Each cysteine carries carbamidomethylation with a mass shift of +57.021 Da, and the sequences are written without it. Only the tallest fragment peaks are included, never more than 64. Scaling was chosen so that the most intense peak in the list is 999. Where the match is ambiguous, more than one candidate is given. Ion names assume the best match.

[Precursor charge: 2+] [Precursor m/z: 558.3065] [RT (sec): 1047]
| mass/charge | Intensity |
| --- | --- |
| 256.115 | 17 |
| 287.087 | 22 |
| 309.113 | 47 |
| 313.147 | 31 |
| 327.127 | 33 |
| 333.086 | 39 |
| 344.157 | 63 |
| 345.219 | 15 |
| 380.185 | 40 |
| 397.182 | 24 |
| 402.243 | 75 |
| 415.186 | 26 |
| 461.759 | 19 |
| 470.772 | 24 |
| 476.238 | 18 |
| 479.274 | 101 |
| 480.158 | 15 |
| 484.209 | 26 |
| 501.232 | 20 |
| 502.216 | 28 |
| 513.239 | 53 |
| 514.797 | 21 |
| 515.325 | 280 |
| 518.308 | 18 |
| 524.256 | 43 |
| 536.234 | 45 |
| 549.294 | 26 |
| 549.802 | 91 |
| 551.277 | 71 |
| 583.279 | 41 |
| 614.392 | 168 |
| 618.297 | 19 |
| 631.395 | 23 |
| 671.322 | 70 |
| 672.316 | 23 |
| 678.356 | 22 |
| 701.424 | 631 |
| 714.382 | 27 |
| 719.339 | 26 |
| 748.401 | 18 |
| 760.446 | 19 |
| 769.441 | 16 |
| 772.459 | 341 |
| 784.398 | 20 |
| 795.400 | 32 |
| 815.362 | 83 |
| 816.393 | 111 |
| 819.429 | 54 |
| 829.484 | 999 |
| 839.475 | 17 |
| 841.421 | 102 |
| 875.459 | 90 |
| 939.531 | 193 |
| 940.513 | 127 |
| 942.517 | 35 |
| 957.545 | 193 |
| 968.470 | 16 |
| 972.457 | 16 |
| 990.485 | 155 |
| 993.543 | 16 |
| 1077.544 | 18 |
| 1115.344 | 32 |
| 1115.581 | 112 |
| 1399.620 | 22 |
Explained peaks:
  345.22 y3 +AVR
  402.24 y4 +G
  515.33 y5 +L
  614.39 y6 +V
  701.42 y7 +S
  772.46 y8 +A
  829.48 y9 +G
  957.55 y10 +Q
  479.27 y10++
  514.80 y11++ +A
  344.16 b4
  415.19 b5 +A
  502.22 b6 +S
  714.38 b8 +VL
  939.53 y10-H2O
  940.51 y10-NH3
  470.77 y10-NH3++
  327.13 b4-NH3
  397.18 b5-H2O
  484.21 b6-H2O
  583.28 b7-H2O
  549.29 precursor-H2O++
  549.80 precursor-NH3++
Ranking:
1) SAQGASVLGAVR (confidence 99%)
Formula: C46H82N16O16
Calculated mass: 1114.6095 Da
Error: -9.9 ppm
Bonds covered: 9 of 11
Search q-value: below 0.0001
Species: Periconia digitata
Neutral mass: 1114.598 Da
Residues the ladder does not order: A10-R12

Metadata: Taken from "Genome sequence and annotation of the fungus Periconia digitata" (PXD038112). Material from Periconia digitata was analysed. Recorded for this sample: strain: Y3 (CNCM I-4278); material: mycelium. Digestion of the proteins employed trypsin. Data acquired on timsTOF Pro.